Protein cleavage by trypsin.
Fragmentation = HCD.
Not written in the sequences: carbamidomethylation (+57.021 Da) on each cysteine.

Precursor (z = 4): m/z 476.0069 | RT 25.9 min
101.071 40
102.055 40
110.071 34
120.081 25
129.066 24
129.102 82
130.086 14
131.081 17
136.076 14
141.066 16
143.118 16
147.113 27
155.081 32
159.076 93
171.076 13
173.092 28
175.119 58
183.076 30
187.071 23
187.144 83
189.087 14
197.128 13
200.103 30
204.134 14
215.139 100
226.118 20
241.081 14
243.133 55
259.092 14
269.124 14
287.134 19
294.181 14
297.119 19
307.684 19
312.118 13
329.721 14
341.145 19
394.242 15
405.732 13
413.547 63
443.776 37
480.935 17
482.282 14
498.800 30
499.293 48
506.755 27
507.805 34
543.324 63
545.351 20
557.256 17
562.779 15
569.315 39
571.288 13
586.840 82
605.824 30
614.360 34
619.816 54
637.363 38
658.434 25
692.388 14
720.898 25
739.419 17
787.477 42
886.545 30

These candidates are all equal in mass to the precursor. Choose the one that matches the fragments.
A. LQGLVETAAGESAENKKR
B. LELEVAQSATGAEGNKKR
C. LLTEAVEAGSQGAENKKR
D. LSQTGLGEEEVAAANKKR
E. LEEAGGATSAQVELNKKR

E (LEEAGGATSAQVELNKKR). Per candidate, the matched b and y ions number 2 for A, 3 for B, 2 for C, 2 for D and 14 for E.

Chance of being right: 0.99
Identified fragments:
immonium Q	101.071
immonium E	102.055
y1	175.119
a2	215.139
b2	243.133
SAQ-H2O internal	269.124
SAQ internal	287.134
y5 2+	329.721
y6 2+	394.242
y7 2+	443.776
y8-H2O 2+	498.800
y8-NH3 2+	499.293
y8 2+	507.805
y9 2+	543.324
y4	545.351
b6	557.256
y10 2+	586.840
y11 2+	637.363
y5	658.434
y13-H2O 2+	692.388
y14-H2O 2+	720.898
y6	787.477
y7	886.545